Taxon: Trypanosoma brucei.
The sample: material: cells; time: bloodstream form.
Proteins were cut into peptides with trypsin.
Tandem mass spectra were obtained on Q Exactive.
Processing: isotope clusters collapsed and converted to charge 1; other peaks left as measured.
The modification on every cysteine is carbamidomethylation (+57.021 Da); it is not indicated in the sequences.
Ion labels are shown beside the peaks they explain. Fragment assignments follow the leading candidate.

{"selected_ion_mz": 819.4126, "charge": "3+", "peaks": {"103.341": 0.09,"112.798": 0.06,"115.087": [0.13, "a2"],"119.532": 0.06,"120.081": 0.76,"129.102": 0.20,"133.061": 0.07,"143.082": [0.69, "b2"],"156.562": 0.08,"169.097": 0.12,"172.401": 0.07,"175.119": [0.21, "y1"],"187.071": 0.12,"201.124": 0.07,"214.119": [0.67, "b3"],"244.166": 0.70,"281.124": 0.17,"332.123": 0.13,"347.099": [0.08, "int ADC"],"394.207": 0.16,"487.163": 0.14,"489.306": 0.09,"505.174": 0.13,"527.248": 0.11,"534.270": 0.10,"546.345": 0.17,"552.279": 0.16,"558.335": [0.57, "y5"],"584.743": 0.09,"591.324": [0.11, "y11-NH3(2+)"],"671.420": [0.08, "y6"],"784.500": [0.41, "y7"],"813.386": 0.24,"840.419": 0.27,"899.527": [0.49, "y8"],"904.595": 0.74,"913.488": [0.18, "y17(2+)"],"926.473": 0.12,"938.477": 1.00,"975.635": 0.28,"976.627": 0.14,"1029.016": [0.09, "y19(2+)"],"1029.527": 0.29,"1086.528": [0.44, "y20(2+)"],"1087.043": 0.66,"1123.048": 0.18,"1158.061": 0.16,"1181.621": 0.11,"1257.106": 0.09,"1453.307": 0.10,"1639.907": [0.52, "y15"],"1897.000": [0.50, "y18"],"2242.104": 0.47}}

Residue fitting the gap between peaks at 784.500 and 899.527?
With a residue mass of 115.027, aspartate (D) matches the gap of 115.027.

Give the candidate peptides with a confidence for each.
AAAADCAADGRLDEAVDLLAQALR, very strong, 99%

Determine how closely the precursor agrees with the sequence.
Error +1.4 ppm vs. calculated m/z 819.4115.

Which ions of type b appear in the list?
b2 and b3.

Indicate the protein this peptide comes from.
Hsc70-interacting protein (Hip), putative (Tb03.5L5.520, Q580U1), residues 104 to 127.